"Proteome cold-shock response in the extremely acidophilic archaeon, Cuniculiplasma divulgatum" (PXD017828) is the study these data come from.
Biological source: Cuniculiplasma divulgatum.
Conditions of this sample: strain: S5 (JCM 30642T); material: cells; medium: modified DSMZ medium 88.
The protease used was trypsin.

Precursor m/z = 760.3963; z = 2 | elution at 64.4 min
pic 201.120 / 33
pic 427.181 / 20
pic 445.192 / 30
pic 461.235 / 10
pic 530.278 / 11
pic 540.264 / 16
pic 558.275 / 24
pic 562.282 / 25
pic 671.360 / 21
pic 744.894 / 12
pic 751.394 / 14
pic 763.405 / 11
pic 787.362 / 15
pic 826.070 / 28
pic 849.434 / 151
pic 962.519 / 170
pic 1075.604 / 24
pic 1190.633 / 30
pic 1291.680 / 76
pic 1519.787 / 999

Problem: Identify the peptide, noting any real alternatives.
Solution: EVTDILSSITNEAK
Probability: 0.99

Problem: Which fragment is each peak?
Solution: 201.120 (a2); 427.181 (b4-H2O); 445.192 (b4); 461.235 (y4); 540.264 (b5-H2O); 558.275 (b5); 562.282 (y5); 671.360 (b6); 751.394 (precursor-H2O^2+); 849.434 (y8); 962.519 (y9); 1075.604 (y10); 1190.633 (y11); 1291.680 (y12); 1519.787 (precursor)

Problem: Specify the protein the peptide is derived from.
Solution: DNA polymerase sliding clamp (pcn, A0A1N5T2P0), residues 12 to 25.

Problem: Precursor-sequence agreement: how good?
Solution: The error is +0.2 ppm relative to the theoretical m/z of 760.3961.

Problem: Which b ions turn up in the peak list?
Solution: b4, b5 and b6.

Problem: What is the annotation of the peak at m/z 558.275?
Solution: m/z 558.275, ion b5, the first 5 residues (EVTDI), charge 1+.